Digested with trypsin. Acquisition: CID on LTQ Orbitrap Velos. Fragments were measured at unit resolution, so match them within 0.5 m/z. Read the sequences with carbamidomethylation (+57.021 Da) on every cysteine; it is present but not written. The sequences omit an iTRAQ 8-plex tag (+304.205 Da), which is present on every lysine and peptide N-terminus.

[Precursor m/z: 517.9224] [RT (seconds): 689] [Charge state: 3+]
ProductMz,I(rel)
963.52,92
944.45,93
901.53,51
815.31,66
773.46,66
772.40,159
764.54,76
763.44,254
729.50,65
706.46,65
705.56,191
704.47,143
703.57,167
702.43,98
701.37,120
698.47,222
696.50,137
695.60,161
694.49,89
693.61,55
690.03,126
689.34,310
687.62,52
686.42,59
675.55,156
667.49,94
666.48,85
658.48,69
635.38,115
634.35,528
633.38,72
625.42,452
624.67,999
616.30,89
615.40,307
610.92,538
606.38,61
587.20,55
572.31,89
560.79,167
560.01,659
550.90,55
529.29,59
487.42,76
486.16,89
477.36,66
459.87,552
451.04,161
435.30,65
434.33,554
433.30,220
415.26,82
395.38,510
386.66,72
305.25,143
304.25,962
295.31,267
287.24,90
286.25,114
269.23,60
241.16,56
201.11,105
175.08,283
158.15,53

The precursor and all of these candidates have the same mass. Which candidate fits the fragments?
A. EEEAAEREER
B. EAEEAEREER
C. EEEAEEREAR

Answer: B
b and y ion matches: 11 for A, 13 for B and 6 for C.

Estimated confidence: confident
Annotated peaks: 175.08 [y1+] | 304.25 [y2+] | 433.30 [y3+] | 295.31 [y4++] | 395.38 [y6++] | 459.87 [y7++] | 560.01 [y9++] | 434.33 [b1+] | 634.35 [b3+] | 763.44 [b4+] | 963.52 [b6+] | 624.67 [b8++] | 689.34 [b9++] | 158.15 [y1-NH3+] | 286.25 [y2-H2O+] | 415.26 [y3-H2O+] | 572.31 [y4-NH3+] | 701.37 [y5-NH3+] | 772.40 [y6-NH3+] | 901.53 [y7-NH3+] | 550.90 [y9-H2O++] | 487.42 [b2-H2O+] | 477.36 [a2+] | 606.38 [a3+] | 435.30 [b1+ isotope] | 635.38 [b3+ isotope] | 764.54 [b4+ isotope] | 773.46 [y6-NH3+ isotope]